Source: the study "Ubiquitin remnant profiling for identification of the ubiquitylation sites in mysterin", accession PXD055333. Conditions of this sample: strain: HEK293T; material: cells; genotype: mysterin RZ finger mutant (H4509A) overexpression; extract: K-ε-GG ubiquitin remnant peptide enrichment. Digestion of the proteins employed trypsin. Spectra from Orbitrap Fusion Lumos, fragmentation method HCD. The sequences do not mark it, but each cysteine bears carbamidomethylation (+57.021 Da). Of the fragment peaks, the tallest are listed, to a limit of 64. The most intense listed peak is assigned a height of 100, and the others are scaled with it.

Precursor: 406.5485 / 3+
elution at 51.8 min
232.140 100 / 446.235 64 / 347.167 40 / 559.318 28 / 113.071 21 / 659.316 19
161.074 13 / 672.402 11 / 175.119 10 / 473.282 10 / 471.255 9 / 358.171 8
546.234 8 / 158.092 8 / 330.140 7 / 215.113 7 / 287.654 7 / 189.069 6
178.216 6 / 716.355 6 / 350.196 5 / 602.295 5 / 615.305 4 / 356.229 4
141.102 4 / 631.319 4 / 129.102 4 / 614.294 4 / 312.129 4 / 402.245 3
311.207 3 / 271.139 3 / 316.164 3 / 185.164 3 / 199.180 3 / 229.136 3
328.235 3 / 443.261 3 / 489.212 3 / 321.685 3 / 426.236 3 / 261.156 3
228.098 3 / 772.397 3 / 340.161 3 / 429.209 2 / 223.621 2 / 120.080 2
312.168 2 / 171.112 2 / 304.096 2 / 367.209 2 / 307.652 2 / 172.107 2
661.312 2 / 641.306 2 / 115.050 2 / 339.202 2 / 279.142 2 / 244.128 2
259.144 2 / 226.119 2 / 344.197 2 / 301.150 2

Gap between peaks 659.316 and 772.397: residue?
Here the gap is 113.081, a match for leucine or isoleucine (L/I) with its residue mass of 113.084.

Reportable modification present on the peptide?
Yes, this peptide carries a diglycine remnant of ubiquitin on K4.

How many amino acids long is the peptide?
Residue count: 10.

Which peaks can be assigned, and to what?
| m/z | ion |
|---|---|
| 175.119 | y1 |
| 232.140 | y2 |
| 347.167 | y3 |
| 446.235 | y4 |
| 223.621 | y4++ |
| 559.318 | y5 |
| 672.402 | y6 |
| 189.069 | b2 |
| 304.096 | b3 |
| 546.234 | b4 |
| 659.316 | b5 |
| 772.397 | b6 |
| 158.092 | y1-NH3 |
| 215.113 | y2-NH3 |
| 330.140 | y3-NH3 |
| 429.209 | y4-NH3 |
| 641.306 | b5-H2O |
| 161.074 | a2 |
| 631.319 | a5 |
| 328.235 | internal-K[+114.0429]L-CO |
| 356.229 | internal-K[+114.0429]L |
| 358.171 | internal-DK[+114.0429] |
| 471.255 | internal-DK[+114.0429]L |
| 489.212 | internal-MDK[+114.0429] |
| 602.295 | internal-MDK[+114.0429]L |

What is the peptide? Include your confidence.
GMDK[+114.0429]LIVDGR [99%]

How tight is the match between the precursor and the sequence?
The error is +0.2 ppm relative to the theoretical m/z of 406.5484.

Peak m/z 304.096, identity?
It is b3 at m/z 304.096: the first 3 residues (GMD), charge 1+.

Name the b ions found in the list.
b2, b3, b4, b5 and b6.